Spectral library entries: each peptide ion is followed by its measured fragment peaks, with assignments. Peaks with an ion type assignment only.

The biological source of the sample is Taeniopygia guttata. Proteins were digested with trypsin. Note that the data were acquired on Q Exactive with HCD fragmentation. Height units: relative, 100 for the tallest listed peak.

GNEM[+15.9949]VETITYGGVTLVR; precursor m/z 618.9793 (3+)
136.076 100 Imm-Y
172.071 4 b2
175.119 22 y1
240.134 4 int GVT-H2O
258.144 11 int GVT
488.320 24 y4
547.219 4 b5
644.408 23 y6
701.431 63 y7
864.493 27 y8
965.544 17 y9
Reliability: high

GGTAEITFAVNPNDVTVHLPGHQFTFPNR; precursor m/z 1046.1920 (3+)
216.098 10 b3
249.123 4 int TF
269.124 13 b4-H2O
287.135 7 b4
320.160 6 int TFA
327.130 9 int PND
386.214 13 y3
388.180 5 a5
398.165 25 b5-H2O
416.177 22 b5
426.199 5 int PNDV
493.242 4 int FTFP
501.268 8 a6
511.251 12 b6-H2O
529.262 8 b6
533.281 7 y4
612.300 7 b7-H2O
630.311 7 b7
759.367 9 b8-H2O
777.380 5 b8
781.401 6 y6
830.406 8 b9-H2O
848.417 6 b9
875.465 7 y15++
909.458 7 y7
929.469 5 b10-H2O
1038.525 34 y18++
1087.032 6 y19-NH3++
1095.547 27 y19++
1145.087 19 y20++
1180.608 21 y21++
1183.567 5 y10-NH3
1200.591 100 y10
1254.135 17 y22++
1296.647 11 y11-NH3
1304.657 29 y23++
1313.677 23 y11
1361.210 8 y24++
1450.735 30 y12
1549.805 8 y13
1650.850 11 y14
1749.923 5 y15
2076.052 6 y18
Reliability: high

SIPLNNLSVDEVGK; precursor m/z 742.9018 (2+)
129.102 25 y1-H2O
130.086 10 y1-NH3
147.113 20 y1
173.129 92 a2
183.149 100 int IP-CO
186.123 9 y2-H2O
187.107 2 y2-NH3
201.123 21 b2
204.134 50 y2
211.144 54 int IP
228.134 7 int LN
229.092 8 int NN
229.117 3 int EV
298.175 6 b3
303.204 20 y3
325.187 28 int PLN
342.175 3 int LNN
344.147 2 int VDE
414.236 2 y4-H2O
432.242 12 y4
439.230 17 int PLNN
547.270 19 y5
552.313 18 int PLNNL
622.316 3 b6-NH3
634.330 3 y12-NH3++
642.845 23 y12++
646.339 16 y6
733.372 62 y7
846.457 26 y8
960.498 21 y9
1057.510 3 y10-NH3
1074.542 62 y10
1187.634 17 y11
1284.682 27 y12
Reliability: high

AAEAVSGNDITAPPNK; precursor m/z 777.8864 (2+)
115.087 18 a2
129.102 46 y1-H2O
130.086 18 y1-NH3
143.082 40 b2
147.113 29 y1
171.112 5 int AV
201.087 27 int AE
258.145 5 int AVS
272.125 44 b3
309.156 7 int PPN
343.162 31 b4
358.209 6 y3
455.261 100 y4
526.296 6 y5
529.264 4 b6
627.338 7 y6
1026.527 7 y10
1113.554 45 y11
Reliability: fairly high

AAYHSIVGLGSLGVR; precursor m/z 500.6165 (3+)
110.071 45 Imm-H
115.087 12 a2
129.103 39 int VG-CO
136.076 35 Imm-Y
143.081 5 b2
143.118 32 int GL-CO
145.060 4 int GS
157.097 9 int VG
158.093 11 y1-NH3
171.112 15 int GL
173.129 15 int SI-CO
175.119 47 y1
201.124 5 int SI
228.134 4 int GLG
314.182 5 y3-NH3
331.208 59 y3
443.204 9 b4
444.295 26 y4
512.223 11 b5-H2O
530.234 27 b5
531.323 24 y5
570.337 13 y6-H2O
588.346 100 y6
615.320 11 a6
625.307 19 b6-H2O
643.321 17 b6
701.426 4 y7
742.385 4 b7
758.449 27 y8
799.412 25 b8
Reliability: high

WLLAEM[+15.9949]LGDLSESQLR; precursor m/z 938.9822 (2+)
159.092 81 Imm-W
175.119 30 y1
272.176 74 a2
288.202 6 y2
300.171 100 b2
314.172 5 int LAE
413.254 16 b3
416.259 6 y3
503.293 19 y4
632.338 7 y5
719.369 23 y6
832.441 24 y7
947.471 7 y8
1004.502 72 y9
1117.583 32 y10
1200.615 13 y11-CH4SO
1264.607 16 y11
1329.661 12 y12-CH4SO
1393.654 16 y12
1400.697 15 y13-CH4SO
1464.693 18 y13
1577.781 5 y14
Reliability: high